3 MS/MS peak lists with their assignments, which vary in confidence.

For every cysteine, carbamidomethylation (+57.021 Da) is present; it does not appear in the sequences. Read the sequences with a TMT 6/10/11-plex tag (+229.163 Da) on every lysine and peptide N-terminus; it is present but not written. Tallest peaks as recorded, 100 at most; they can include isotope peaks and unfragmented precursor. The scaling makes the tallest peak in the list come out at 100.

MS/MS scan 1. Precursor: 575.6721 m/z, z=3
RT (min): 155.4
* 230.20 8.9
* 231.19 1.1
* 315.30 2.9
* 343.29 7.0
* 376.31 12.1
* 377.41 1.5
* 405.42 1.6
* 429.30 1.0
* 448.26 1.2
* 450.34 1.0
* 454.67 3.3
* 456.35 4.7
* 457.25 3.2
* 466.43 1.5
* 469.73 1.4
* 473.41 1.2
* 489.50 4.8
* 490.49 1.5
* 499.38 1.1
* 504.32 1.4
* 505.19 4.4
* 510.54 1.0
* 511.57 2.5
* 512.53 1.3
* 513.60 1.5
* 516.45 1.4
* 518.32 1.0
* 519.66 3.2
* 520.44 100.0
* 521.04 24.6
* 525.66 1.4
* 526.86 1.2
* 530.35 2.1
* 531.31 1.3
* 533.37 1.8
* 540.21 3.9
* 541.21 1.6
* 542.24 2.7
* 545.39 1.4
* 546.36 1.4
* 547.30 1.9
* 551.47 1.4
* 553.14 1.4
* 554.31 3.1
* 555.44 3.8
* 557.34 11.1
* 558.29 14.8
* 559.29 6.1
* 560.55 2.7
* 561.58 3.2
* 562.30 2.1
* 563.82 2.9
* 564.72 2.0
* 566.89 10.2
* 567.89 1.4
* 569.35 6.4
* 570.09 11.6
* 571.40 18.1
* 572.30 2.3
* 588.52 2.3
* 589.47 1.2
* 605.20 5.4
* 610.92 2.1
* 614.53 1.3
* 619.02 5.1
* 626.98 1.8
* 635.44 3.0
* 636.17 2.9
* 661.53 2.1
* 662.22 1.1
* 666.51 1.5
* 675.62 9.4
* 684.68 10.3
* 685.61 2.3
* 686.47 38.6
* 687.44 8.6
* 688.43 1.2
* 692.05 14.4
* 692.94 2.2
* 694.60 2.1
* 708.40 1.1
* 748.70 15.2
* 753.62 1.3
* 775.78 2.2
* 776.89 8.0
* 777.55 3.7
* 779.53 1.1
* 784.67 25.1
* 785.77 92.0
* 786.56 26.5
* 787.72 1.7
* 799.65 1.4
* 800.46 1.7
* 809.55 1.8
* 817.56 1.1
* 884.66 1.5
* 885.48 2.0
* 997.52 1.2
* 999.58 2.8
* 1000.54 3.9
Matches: not identified

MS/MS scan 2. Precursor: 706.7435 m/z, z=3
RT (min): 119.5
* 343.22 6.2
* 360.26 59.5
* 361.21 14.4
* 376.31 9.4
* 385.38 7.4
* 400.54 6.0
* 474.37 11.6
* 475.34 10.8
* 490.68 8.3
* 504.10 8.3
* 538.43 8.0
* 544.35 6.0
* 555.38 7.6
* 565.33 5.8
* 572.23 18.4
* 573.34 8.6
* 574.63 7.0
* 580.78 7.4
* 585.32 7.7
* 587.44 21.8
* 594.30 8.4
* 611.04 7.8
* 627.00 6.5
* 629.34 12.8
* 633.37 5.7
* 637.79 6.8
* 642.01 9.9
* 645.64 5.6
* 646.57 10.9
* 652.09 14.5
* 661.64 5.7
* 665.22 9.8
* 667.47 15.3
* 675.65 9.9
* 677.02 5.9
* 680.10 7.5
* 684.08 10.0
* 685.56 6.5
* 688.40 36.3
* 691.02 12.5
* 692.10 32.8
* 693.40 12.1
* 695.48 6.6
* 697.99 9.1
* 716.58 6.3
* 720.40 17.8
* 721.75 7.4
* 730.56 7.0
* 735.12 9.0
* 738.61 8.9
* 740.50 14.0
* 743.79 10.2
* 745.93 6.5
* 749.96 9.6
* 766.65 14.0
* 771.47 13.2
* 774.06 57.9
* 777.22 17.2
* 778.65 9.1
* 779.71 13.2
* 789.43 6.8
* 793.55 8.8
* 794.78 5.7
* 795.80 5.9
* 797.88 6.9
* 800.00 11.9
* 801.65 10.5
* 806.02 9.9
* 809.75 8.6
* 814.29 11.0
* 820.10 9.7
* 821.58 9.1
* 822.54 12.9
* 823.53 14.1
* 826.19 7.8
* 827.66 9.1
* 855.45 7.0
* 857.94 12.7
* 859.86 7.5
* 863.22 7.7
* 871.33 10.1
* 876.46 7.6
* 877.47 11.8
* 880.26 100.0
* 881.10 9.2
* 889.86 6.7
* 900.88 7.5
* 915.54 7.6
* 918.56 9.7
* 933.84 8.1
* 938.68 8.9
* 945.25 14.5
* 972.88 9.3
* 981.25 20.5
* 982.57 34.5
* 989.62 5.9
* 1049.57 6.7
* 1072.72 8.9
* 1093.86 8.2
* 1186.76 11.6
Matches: {"MLITIMGTVKPN[+0.9840]ANR": "98%"}
Labelled peaks: 343.22 [y3-NH3] | 360.26 [y3] | 474.37 [b2] | 565.33 [y8++] | 572.23 [y5] | 573.34 [y5 isotope] | 587.44 [b3] | 594.30 [y9++] | 688.40 [b4] | 766.65 [y12++] | 774.06 [b10++] | 822.54 [b11++] | 880.26 [b12++] | 989.62 [b7] | 1186.76 [y9]

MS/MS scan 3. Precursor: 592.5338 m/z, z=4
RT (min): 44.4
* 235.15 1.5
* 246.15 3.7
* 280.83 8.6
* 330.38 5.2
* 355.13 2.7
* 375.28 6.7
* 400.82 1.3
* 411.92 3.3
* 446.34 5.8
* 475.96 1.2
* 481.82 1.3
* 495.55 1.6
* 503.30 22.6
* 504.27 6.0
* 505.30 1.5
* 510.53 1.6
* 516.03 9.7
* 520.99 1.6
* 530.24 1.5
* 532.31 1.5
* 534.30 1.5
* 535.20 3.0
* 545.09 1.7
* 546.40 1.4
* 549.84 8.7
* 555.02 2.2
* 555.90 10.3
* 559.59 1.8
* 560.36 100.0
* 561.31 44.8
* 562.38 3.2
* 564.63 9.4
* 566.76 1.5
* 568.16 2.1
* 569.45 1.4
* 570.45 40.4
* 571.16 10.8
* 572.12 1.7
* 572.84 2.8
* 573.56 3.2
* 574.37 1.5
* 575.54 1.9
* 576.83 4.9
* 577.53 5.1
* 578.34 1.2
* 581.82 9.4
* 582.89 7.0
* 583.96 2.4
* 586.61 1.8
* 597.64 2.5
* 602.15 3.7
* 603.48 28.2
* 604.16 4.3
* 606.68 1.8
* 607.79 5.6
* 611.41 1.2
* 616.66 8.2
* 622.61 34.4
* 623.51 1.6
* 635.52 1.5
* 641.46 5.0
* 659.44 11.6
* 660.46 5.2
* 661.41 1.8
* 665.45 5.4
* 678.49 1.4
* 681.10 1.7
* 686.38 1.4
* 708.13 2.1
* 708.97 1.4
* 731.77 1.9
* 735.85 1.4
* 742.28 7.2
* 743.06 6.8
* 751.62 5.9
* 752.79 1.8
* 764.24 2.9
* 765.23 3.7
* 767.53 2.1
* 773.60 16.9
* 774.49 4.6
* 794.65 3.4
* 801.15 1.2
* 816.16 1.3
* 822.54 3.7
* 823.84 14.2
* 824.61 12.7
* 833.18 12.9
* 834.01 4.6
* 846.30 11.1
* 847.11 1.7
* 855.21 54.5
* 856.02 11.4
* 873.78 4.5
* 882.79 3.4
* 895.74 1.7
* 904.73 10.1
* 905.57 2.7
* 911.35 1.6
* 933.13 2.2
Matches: unknown

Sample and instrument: This one is from Mus musculus. Conditions of this sample: strain: RAW 264.7; material: macrophage cells; extract: streptavidin enrichment of probe-crosslinked proteins. The digesting enzyme was trypsin. The experiment used CID for fragmentation. Fragment tolerance: 0.5 m/z.